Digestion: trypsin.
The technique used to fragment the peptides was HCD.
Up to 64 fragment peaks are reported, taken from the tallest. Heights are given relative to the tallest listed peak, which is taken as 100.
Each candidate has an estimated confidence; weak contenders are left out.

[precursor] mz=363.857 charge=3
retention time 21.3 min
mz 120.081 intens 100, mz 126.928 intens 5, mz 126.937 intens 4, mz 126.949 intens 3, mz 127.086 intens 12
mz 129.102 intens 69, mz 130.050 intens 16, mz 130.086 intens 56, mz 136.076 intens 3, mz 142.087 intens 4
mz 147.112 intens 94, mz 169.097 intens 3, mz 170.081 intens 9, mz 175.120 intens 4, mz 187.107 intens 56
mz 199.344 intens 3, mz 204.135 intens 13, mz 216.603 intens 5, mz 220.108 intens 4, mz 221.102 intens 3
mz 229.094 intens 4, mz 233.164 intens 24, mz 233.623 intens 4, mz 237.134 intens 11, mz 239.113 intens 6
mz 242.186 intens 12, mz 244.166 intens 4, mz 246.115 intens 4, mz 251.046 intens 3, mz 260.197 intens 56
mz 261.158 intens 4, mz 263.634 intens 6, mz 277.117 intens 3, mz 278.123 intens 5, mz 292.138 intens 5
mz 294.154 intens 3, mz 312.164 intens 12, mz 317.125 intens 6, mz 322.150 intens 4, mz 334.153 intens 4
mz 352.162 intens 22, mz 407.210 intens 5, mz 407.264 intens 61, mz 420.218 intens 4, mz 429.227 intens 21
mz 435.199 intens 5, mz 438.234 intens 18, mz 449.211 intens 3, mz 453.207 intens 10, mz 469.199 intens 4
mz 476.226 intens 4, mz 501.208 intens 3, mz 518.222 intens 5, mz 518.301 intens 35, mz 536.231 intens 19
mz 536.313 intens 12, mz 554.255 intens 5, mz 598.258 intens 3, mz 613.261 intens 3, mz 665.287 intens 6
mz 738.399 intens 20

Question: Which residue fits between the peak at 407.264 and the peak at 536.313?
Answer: Gap of 129.049 observed, consistent with residue mass 129.043 for glutamate (E).

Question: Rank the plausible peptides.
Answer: DVHTTEFLK, 99%

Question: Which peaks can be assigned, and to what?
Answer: 120.081 (imm. F), 129.102 (y1-H2O), 130.086 (y1-NH3), 147.112 (y1), 187.107 (a2), 204.135 (y3 2+), 221.102 (HT-H2O internal), 233.164 (FL-CO internal), 237.134 (VH internal), 239.113 (HT internal), 242.186 (y2-H2O), 260.197 (y2), 261.158 (FL internal), 277.117 (EF internal), 334.153 (b3-H2O), 352.162 (b3), 407.264 (y3), 429.227 (y7-H2O 2+), 435.199 (b4-H2O), 438.234 (y7 2+), 453.207 (b4), 518.301 (y4-H2O), 536.313 (y4), 554.255 (b5), 665.287 (b6-H2O), 738.399 (y6)

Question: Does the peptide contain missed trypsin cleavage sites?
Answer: Zero.

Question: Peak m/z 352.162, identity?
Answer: m/z 352.162 is due to b3, that is, the first 3 residues (DVH), charge 1+.